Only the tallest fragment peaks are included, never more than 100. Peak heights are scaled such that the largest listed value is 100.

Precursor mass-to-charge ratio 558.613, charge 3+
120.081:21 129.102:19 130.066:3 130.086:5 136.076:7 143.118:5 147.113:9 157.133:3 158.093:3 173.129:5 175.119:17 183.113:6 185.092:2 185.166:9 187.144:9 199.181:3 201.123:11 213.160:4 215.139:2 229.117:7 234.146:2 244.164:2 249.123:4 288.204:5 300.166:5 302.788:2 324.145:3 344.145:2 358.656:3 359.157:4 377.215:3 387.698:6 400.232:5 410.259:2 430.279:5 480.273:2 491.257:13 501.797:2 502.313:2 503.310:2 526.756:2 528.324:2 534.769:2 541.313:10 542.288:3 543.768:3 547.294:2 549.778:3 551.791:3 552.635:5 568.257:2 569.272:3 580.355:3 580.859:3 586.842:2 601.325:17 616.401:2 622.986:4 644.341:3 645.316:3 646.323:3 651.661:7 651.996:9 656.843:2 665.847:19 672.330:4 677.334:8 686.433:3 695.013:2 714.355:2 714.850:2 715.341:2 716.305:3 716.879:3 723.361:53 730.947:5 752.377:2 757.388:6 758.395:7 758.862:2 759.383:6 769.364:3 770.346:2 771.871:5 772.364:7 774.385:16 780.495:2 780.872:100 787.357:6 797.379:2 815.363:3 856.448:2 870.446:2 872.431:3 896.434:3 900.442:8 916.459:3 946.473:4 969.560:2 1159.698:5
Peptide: IDDEVRTAPWNTTR
Posterior probability: 0.99
Calculated mass: 1672.8169 Da
Explained intensity: 49%
Bonds covered: 11 of 13
Source protein: Transcription initiation factor TFIID subunit 1 (Taf1, Q80UV9)
Location: 944-957
Neutral mass: 1672.817 Da
Order not fixed by the main ion series: T7-A8
Annotated peaks: 780.87: y13(2+); 723.36: y12(2+); 665.85: y11(2+); 175.12: y1; 601.33: y10(2+); 774.39: y6; 491.26: y4; 201.12: a2; 677.33: y5; 900.44: b8; 772.36: y13-NH3(2+); 229.12: b2; 387.70: y6(2+); 771.87: y13-H2O(2+); 946.47: y8; 158.09: y1-NH3; 377.22: y3; 551.79: y9(2+); 714.85: y12-NH3(2+); 656.84: y11-H2O(2+); 344.15: b3; 714.36: y12-H2O(2+)

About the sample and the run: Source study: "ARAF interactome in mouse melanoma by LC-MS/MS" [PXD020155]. The biological source of the sample is Mus musculus. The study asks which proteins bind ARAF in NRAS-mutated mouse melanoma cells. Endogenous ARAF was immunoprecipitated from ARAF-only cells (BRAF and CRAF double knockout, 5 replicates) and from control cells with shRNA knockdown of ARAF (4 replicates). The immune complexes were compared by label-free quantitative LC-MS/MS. Conditions of this sample: strain: NRAS-mutated mouse melanoma cells; material: cultured melanoma cells; medium: HAM F-12 with 10% fetal bovine serum; extract: anti-ARAF immunoprecipitation, on-bead tryptic digest. The peptides come from proteins digested with trypsin. The instrument was Q Exactive HF-X, and the fragmentation method was HCD.